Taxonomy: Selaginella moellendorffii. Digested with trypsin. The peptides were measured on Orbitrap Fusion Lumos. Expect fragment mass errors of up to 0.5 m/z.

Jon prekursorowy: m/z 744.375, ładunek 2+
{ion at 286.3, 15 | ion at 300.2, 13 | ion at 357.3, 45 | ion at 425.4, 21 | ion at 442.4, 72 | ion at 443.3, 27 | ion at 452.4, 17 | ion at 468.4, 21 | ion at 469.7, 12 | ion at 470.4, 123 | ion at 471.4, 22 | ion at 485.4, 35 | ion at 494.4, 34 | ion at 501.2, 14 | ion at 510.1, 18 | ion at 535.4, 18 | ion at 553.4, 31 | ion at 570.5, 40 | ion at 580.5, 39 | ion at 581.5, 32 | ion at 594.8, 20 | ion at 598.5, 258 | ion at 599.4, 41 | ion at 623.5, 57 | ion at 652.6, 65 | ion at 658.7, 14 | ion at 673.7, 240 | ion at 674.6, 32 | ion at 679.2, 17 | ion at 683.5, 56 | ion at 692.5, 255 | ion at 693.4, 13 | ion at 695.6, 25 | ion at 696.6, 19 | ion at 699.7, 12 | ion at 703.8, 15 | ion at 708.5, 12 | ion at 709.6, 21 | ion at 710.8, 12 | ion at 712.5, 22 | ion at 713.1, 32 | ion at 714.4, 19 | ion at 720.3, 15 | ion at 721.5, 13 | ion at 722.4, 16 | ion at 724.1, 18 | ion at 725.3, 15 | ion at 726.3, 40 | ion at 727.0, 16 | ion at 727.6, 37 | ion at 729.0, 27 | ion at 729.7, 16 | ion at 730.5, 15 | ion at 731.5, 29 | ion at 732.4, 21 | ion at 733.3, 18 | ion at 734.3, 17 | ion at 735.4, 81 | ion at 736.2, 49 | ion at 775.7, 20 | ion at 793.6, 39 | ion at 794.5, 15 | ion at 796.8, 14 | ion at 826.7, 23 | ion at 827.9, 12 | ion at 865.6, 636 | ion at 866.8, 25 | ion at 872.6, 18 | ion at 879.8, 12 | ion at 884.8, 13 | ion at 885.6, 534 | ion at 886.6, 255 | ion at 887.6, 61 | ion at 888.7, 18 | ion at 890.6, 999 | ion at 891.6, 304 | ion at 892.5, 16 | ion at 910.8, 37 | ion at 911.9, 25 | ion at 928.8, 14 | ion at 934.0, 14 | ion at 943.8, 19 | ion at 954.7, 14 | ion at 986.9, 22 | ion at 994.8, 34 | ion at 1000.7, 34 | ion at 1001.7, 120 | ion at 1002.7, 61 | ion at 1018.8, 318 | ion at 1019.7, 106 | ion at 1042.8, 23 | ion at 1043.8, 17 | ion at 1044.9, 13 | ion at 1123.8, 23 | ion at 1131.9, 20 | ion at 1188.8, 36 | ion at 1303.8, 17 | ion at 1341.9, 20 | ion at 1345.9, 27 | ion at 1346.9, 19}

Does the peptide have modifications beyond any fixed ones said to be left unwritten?
Yes: oxidation on M13.

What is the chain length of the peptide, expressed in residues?
It contains 14 residues.

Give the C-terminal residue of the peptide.
K = lysine.

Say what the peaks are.
y8 = 890.6, b9 = 865.6, y9 = 1018.8, y8 iso1 = 891.6, b6 = 598.5, b5 = 470.4, y9-NH3 = 1001.7, y9 iso1 = 1019.7, a5 = 442.4, y12 2+ = 652.6, y9-NH3 iso1 = 1002.7, y5 = 623.5, b4 = 357.3, b6 iso1 = 599.4, a6 = 570.5, b6-H2O = 580.5, y7 = 793.6, y11 = 1188.8, y4 = 494.4, y9-H2O = 1000.7, b10 = 994.8, b7 = 695.6, b11 = 1123.8, b5 iso1 = 471.4, b13 = 1341.9, y7 iso1 = 794.5

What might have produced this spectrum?
ALDGIQPGLEEAM(ox)K [high, 99%]

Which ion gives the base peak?
The peak at m/z 890.6 is the ion y8, which here means the last 8 residues (PGLEEAMK), charge 1+.

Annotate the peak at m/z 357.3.
m/z 357.3 is due to b4, that is, the first 4 residues (ALDG), charge 1+.

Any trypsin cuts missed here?
None present.